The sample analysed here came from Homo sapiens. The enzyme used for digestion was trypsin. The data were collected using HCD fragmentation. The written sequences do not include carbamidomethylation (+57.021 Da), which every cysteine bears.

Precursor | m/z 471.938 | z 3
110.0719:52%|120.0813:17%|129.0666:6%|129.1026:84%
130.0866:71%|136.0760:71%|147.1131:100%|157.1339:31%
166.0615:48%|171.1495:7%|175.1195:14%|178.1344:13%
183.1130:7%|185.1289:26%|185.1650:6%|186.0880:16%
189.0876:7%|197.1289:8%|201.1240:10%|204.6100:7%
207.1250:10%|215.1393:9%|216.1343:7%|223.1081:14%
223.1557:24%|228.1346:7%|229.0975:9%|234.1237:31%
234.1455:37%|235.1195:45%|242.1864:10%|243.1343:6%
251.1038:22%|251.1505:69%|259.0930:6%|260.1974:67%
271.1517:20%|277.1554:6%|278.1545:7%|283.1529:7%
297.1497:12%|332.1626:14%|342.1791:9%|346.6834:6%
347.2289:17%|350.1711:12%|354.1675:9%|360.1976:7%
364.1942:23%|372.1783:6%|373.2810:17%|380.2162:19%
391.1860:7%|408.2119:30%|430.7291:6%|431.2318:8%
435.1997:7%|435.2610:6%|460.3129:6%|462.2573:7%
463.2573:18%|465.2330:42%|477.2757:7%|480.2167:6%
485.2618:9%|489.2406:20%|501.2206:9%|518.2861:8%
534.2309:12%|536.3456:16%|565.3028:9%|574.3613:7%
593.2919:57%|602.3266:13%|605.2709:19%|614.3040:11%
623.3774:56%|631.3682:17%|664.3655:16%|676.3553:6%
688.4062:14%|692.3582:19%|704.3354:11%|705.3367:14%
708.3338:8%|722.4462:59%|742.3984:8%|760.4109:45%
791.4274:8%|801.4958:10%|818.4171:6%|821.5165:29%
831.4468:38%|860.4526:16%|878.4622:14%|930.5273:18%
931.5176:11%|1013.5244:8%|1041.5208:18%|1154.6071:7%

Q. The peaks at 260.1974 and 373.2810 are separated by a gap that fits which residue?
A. Taking the difference yields 113.0836, in agreement with leucine or isoleucine (L/I), residue mass 113.0841.

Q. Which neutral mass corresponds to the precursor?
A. Computed: 1412.792 Da. Method: (m/z − 1.00728) × 3.

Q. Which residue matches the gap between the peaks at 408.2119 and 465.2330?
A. Measured gap 57.0211 versus residue mass 57.0215: a match to glycine (G).

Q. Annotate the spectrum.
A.
- y1 +K, 147.1131
- y2 +L, 260.1974
- y3 +L, 373.2810
- y4 +Y, 536.3456
- y5 +S, 623.3774
- y6 +V, 722.4462
- y7 +V, 821.5165
- b2 +RN, 271.1517
- b3 +H, 408.2119
- b3^2+, 204.6100
- b4 +G, 465.2330
- b5 +Q, 593.2919
- b5^2+, 297.1497
- b6 +V, 692.3582
- b6^2+, 346.6834
- b7 +V, 791.4274
- b8 +S, 878.4622
- b9 +Y, 1041.5208
- b10 +L, 1154.6071
- y1-H2O, 129.1026
- y1-NH3, 130.0866
- y2-H2O, 242.1864
- b3-NH3, 391.1860
- b8-H2O, 860.4526
- b8-H2O^2+, 430.7291
- a3, 380.2162
- a6, 664.3655
- a9, 1013.5244
- internal GQ, 186.0880
- internal SY-CO, 223.1081
- internal QV, 228.1346
- internal SY, 251.1038
- internal YL, 277.1554
- internal VSY-H2O, 332.1626
- internal VSY, 350.1711
- internal VSYL, 463.2573
- H immonium, 110.0719
- Y immonium, 136.0760

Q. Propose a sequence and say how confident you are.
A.
1. RNHGQVVSYLLK (99%)

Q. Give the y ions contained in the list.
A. y1, y2, y3, y4, y5, y6 and y7.

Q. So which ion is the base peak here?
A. At m/z 147.1131 the ion is y1, which denotes the last residue (K), charge 1+.

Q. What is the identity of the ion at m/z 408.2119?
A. m/z 408.2119 is due to b3, that is, the first 3 residues (RNH), charge 1+.